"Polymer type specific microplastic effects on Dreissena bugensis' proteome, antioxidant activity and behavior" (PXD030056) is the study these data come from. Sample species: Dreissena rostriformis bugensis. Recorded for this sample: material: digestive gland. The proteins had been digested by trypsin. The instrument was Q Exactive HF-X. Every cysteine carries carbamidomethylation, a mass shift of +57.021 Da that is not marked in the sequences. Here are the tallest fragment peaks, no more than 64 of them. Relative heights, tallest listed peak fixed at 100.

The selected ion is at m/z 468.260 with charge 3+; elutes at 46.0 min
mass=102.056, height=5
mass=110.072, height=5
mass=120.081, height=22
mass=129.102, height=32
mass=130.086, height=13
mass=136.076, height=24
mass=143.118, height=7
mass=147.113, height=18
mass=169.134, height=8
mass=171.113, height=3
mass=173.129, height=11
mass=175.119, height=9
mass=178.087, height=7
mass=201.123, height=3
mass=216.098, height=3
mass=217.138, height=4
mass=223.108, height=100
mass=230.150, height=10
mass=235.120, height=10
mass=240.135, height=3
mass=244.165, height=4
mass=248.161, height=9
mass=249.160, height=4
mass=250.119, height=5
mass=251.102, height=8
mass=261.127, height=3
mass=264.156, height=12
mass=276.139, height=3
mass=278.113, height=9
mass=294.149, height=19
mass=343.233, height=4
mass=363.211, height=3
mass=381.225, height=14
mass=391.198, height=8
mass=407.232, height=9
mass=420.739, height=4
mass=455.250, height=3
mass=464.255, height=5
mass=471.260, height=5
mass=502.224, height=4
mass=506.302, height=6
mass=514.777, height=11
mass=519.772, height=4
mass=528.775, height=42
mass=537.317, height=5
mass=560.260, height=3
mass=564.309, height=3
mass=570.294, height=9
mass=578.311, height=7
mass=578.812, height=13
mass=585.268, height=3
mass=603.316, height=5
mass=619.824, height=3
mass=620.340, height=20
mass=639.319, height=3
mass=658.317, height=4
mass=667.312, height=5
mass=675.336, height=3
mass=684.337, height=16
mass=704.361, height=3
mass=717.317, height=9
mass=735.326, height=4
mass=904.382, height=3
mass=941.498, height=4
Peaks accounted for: 102.056 = E immonium, 129.102 = y_1-H2O, 130.086 = y_1-NH3, 147.113 = y_1, 230.150 = y_2-H2O, 248.161 = y_2, 264.156 = b_4 2+, 420.739 = b_7 2+, 455.250 = b_8-H2O 2+, 464.255 = b_8 2+, 519.772 = b_9-H2O 2+, 528.775 = b_9 2+, 578.311 = b_10 2+, 619.824 = b_11-H2O 2+, 639.319 = b_5-NH3
Interpretation: RRVDELASEVTK
Est. probability: 99%
Alternative assignments: none
PTMs: none
Formula: C58H103N19O21
Share of listed intensity explained: 28%
Cleavages seen: 6 of 11
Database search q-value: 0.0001
Protein: IF rod domain-containing protein (DPMN_107716, A0A9D4QLA8)
Residues: 314-325